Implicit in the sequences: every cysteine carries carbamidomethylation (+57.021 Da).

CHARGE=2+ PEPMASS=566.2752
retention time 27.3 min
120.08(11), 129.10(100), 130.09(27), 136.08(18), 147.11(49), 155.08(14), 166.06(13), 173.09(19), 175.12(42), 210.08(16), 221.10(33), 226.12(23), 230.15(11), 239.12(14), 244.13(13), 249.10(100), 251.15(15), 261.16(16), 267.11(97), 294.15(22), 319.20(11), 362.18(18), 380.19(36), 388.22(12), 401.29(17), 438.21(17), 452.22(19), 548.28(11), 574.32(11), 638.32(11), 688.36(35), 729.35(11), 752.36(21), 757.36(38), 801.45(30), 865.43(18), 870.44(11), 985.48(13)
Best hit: EHINSVSAM[Oxidation]K
Probability correct: 0.99
Mods: oxidation on M9
Elemental formula: C46H78N14O17S
Precursor error: -2.8 ppm
Explained intensity: 66%
Identified fragments: 129.10 = y1-H2O, 130.09 = y1-NH3, 147.11 = y1, 230.15 = y2-CH4SO, 239.12 = a2, 249.10 = b2-H2O, 251.15 = HI internal, 267.11 = b2, 294.15 = y2, 362.18 = b3-H2O, 380.19 = b3, 388.22 = y4-CH4SO, 452.22 = y4, 574.32 = y6-CH4SO, 638.32 = y6, 688.36 = y7-CH4SO, 752.36 = y7, 801.45 = y8-CH4SO, 865.43 = y8, 985.48 = y9-NH3

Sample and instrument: Sample from Rattus norvegicus. Digestion of the proteins employed trypsin. Spectra from Q Exactive.